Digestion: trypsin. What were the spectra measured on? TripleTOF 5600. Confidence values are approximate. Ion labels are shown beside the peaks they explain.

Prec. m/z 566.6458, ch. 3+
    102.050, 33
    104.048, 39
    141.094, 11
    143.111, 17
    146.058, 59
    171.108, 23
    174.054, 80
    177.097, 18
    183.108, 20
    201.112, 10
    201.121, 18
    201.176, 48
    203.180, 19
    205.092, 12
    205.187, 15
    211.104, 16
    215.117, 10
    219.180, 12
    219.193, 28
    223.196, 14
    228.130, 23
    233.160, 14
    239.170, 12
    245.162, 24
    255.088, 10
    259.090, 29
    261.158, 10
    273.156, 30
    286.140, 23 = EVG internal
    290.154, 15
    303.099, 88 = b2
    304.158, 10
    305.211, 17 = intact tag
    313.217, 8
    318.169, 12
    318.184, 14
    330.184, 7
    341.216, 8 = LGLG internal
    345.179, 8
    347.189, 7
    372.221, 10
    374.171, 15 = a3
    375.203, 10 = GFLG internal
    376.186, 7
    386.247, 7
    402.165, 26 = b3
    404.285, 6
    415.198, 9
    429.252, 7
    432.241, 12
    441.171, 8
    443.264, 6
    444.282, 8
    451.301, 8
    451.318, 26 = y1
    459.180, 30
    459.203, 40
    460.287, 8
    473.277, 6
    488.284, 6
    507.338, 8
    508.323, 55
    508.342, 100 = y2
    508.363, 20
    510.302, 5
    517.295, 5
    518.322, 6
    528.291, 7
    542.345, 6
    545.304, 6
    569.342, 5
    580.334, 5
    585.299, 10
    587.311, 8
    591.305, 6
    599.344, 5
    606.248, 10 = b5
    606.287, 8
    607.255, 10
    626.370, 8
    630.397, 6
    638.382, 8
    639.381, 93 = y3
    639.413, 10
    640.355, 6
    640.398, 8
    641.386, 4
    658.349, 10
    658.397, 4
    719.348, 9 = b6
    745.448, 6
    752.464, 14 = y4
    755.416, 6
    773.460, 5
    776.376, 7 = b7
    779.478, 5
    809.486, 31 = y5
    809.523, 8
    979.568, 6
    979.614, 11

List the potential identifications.
1. [Acetyl]-MEVGFLGLGIMGK[iTRAQ8plex]	99%

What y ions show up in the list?
y1, y2, y3, y4 and y5.